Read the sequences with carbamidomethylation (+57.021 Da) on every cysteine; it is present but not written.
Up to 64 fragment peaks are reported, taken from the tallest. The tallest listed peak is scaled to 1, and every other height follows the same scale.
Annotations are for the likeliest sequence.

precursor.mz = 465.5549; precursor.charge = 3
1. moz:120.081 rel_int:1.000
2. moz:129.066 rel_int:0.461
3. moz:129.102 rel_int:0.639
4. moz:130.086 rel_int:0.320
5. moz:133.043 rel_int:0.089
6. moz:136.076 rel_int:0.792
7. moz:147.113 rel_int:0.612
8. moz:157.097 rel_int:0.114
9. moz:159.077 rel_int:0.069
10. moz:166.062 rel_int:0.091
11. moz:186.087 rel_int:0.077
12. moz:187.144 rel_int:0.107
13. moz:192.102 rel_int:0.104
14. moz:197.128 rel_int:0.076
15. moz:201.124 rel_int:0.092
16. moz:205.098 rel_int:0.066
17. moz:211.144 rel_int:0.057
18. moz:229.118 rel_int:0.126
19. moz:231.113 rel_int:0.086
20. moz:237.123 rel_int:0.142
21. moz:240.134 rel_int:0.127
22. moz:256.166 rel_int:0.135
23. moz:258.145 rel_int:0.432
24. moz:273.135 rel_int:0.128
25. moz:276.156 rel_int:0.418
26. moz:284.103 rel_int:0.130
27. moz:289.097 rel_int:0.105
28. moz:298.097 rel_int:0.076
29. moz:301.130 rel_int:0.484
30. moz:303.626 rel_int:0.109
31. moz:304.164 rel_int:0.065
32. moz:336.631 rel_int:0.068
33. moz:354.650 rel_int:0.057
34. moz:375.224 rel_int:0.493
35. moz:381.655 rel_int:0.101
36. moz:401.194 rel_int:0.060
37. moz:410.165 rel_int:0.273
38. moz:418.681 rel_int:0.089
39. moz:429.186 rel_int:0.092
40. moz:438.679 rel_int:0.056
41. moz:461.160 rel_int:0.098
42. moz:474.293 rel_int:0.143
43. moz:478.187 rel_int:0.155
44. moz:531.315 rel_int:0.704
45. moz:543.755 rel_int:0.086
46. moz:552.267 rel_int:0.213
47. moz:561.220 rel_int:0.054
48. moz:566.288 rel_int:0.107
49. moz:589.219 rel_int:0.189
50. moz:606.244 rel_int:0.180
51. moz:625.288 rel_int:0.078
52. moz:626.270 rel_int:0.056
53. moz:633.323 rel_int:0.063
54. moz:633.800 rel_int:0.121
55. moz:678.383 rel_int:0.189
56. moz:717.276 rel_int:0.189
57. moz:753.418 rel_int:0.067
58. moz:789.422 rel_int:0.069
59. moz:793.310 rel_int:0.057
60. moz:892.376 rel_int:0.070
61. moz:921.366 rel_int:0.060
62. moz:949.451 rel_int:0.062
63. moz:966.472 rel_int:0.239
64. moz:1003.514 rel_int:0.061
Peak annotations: 147.113 y1 | 276.156 y2 | 375.224 y3 | 474.293 y4 | 531.315 y5 | 678.383 y6 | 966.472 y8 | 552.267 y9^2+ | 633.800 y10^2+ | 129.066 b2 | 429.186 b4 | 589.219 b5 | 717.276 b6 | 921.366 b8 | 129.102 y1-H2O | 130.086 y1-NH3 | 258.145 y2-H2O | 789.422 y7-NH3 | 949.451 y8-NH3 | 543.755 y9-NH3^2+ | 625.288 y10-NH3^2+ | 401.194 a4 | 157.097 int GV | 201.124 int VE-CO | 205.098 int FG | 229.118 int VE | 256.166 int GVV | 273.135 int YH-CO | 289.097 int CQ | 298.097 int HC | 301.130 int YH | 304.164 int FGV | 461.160 int YHC | 120.081 immonium F | 133.043 immonium C(cam) | 136.076 immonium Y
Interpretation: GAYHCQFGVVEK
Confidence: 99%
Chemical formula: C62H91N17O18S; Mass error: -1.4 ppm; Matched intensity: 77%; Residues the ladder does not order: G1-A2

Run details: Sample: Dicentrarchus labrax. Sample conditions: material: blood serum. Proteolytic enzyme: trypsin. Note that the instrument was Orbitrap Exploris 480.